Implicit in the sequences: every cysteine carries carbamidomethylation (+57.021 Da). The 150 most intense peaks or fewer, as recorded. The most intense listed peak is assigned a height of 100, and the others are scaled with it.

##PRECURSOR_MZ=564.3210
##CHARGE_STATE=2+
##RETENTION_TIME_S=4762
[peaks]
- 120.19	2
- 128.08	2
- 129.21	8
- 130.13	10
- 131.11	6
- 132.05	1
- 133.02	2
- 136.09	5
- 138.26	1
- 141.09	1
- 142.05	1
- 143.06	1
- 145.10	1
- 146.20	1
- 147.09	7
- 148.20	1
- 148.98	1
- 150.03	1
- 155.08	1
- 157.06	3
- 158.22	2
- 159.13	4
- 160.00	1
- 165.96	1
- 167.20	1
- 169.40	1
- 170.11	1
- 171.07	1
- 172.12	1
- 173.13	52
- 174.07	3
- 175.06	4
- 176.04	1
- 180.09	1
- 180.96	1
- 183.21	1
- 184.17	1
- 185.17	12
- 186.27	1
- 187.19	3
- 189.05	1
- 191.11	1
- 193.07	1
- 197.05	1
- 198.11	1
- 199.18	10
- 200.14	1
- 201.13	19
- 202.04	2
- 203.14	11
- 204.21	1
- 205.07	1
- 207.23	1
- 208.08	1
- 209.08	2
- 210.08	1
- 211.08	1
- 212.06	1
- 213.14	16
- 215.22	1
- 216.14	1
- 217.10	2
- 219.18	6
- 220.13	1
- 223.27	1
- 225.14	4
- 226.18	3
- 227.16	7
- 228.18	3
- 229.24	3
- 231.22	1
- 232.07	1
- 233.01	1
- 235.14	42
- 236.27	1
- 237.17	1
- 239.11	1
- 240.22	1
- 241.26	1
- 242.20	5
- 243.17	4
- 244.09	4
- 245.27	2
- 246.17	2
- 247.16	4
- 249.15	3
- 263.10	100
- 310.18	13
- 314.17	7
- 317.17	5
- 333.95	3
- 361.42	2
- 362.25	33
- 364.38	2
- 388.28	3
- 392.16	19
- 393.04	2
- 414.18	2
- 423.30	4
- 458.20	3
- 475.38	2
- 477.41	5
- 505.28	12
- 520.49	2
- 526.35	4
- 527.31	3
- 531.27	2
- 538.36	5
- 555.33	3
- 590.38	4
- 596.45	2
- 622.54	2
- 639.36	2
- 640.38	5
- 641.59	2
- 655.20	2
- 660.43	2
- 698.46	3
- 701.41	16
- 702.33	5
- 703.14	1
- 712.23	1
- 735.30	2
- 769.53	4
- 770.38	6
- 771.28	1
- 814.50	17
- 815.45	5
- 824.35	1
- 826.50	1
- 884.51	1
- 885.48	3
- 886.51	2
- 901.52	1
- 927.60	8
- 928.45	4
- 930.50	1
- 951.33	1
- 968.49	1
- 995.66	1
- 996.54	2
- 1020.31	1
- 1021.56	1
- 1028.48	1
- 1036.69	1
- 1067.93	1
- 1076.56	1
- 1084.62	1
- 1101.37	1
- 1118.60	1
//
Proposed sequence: SLILYDIYK, 0.99
Mods: none; Theoretical neutral mass: 1126.6274 Da; Precursor error: +0.0 ppm; Cleavages seen: 7 of 8; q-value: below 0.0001; Taxon: Mycolicibacterium smegmatis; Stretches of unproven order: S1-L2
Labelled peaks:
mz,ion
130.13,y1-NH3
136.09,immonium Y
147.09,y1
173.13,a2
201.13,b2
310.18,y2
314.17,b3
423.30,y3
538.36,y4
555.33,precursor-H2O++
590.38,b5
701.41,y5
702.33,y5 isotope
814.50,y6
815.45,y6 isotope
927.60,y7
928.45,y7 isotope

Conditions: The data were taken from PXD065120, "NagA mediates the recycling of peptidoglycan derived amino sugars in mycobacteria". Organism(s): Mycolicibacterium smegmatis. Cells grown in 7H9 to OD600 0.8, lysed by lysozyme, bead-beating and sonication; proteins run briefly on SDS-PAGE, in-gel trypsin digestion; nanoLC on Orbitrap Fusion, HCD, label-free. Sample conditions: material: whole cells; medium: Middlebrook 7H9; time: mid-exponential phase (OD600 0.8); genotype: wild type. Protein digestion was performed with trypsin. Spectra from Orbitrap Fusion. The fragment scans are low resolution (about ±0.5 m/z).